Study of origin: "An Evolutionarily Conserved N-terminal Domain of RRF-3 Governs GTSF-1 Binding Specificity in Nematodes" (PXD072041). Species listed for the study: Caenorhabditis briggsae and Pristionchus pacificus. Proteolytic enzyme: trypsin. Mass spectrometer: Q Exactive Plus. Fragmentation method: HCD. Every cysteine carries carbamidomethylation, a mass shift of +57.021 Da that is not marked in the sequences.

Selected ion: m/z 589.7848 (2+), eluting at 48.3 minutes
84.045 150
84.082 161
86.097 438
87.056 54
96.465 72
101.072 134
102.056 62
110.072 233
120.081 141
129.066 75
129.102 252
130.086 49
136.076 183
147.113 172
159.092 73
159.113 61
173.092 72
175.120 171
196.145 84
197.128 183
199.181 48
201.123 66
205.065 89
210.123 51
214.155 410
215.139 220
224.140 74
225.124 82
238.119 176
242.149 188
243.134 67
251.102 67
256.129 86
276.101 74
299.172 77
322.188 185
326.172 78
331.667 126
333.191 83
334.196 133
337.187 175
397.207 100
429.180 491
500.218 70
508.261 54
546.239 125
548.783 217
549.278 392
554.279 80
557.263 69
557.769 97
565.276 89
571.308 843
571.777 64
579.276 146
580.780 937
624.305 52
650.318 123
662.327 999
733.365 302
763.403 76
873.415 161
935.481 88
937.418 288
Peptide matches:
- QLGM(+15.99)APGGEFR (confidence 99%)
Formula: C50H79N15O16S; Calculated monoisotopic mass: 1177.5550 Da; Intensity explained: 50%; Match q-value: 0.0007; From protein: TraB domain-containing protein (WBGene00304480, A0A8R1Z2S9); Species: Pristionchus pacificus; Observed mass: 1177.555 Da; Order taken from the database: Q1-L2, G7-E9
Explained peaks: 662.33 -> y6; 580.78 -> prec-H2O²⁺; 429.18 -> b4-NH3; 86.10 -> Imm-L/I; 214.16 -> a2; 733.37 -> y7; 937.42 -> y9; 242.15 -> b2; 322.19 -> y2; 175.12 -> y1; 84.05 -> Imm-E-H2O; 120.08 -> Imm-F; 101.07 -> a1; 331.67 -> y6²⁺; 565.28 -> y5; 205.07 -> internal GM(+15.99); 225.12 -> b2-NH3; 299.17 -> b3; 276.10 -> internal GM(+15.99)A; 224.14 -> b2-H2O; 500.22 -> b5-NH3; 102.06 -> Imm-E